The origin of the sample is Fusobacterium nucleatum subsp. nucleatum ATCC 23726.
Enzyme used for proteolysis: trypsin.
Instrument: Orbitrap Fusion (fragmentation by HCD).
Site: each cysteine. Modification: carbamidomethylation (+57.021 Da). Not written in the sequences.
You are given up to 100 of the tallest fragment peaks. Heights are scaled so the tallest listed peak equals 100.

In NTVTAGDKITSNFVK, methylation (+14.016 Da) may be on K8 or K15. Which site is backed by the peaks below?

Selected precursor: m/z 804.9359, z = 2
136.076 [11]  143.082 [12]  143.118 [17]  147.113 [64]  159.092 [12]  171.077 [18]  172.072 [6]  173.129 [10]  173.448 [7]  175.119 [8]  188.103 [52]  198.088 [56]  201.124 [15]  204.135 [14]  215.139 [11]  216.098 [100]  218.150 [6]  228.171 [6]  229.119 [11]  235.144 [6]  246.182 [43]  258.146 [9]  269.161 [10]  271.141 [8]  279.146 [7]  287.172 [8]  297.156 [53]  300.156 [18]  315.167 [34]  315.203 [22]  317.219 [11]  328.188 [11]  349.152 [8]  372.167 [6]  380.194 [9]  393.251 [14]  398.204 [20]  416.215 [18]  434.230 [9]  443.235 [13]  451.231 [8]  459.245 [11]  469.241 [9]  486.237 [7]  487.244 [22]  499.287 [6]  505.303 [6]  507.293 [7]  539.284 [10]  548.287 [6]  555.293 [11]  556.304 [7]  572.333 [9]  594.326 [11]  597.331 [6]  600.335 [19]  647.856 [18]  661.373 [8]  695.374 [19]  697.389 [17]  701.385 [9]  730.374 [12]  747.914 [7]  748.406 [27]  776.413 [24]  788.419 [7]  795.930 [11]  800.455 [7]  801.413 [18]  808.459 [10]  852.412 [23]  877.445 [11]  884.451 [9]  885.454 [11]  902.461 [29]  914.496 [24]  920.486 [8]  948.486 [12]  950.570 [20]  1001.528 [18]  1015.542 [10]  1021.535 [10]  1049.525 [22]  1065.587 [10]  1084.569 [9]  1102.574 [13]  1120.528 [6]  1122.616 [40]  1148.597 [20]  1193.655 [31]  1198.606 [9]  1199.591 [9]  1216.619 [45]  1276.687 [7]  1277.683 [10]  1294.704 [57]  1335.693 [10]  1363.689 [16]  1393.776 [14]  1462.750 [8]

For y1 at 147.113, y2 at 246.182 and b12 at 1216.619, K8 gives a match and placement on K15 gives none. The site is K8, and the peptide is written NTVTAGDK[Methyl]ITSNFVK.

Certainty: good
Matched peaks:
* 147.113 = y1
* 173.129 = TV-CO internal
* 188.103 = a2
* 198.088 = b2-H2O
* 201.124 = TV internal
* 215.139 = IT internal
* 216.098 = b2
* 228.171 = y2-H2O
* 246.182 = y2
* 258.146 = DK[Methyl] internal
* 287.172 = a3
* 297.156 = b3-H2O
* 315.167 = b3
* 349.152 = SNF internal
* 393.251 = y3
* 398.204 = b4-H2O
* 416.215 = b4
* 469.241 = b5-H2O
* 507.293 = y4
* 594.326 = y5
* 597.331 = y11^2+
* 647.856 = y12^2+
* 695.374 = y6
* 697.389 = y13^2+
* 747.914 = y14^2+
* 795.930 = p-H2O^2+
* 801.413 = b8
* 808.459 = y7
* 914.496 = b9
* 950.570 = y8
* 1015.542 = b10
* 1065.587 = y9
* 1084.569 = b11-H2O
* 1102.574 = b11
* 1122.616 = y10
* 1193.655 = y11
* 1198.606 = b12-H2O
* 1199.591 = b12-NH3
* 1216.619 = b12
* 1276.687 = y12-H2O
* 1277.683 = y12-NH3
* 1294.704 = y12
* 1335.693 = a13
* 1363.689 = b13
* 1393.776 = y13
* 1462.750 = b14